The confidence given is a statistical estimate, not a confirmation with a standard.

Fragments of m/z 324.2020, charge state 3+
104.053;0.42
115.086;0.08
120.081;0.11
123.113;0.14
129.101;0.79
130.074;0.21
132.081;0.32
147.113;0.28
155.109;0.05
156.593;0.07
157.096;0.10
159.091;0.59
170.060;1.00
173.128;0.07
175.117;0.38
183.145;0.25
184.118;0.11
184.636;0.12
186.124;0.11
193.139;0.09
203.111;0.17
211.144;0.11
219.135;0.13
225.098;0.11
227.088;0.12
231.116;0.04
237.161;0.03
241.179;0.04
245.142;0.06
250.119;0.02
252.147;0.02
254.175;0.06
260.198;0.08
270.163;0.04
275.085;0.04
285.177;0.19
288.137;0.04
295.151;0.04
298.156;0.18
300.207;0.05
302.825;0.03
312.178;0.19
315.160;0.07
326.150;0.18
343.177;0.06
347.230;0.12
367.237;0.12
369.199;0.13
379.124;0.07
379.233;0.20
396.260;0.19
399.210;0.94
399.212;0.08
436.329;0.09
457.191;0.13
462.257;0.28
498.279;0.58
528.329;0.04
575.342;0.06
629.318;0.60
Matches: {"GKPILDSIK": 0.90}
Monoisotopic mass: 969.5859 Da; Bonds covered: 6 of 8; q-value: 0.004; Peptide ends: one end was not made by the enzyme
Fragment assignments:
129.101 y_1-H2O
147.113 y_1
462.257 y_4
379.233 b_4-NH3
396.260 b_4
347.230 y_3
186.124 b_2
260.198 y_2
575.342 y_5

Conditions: Digest: trypsin.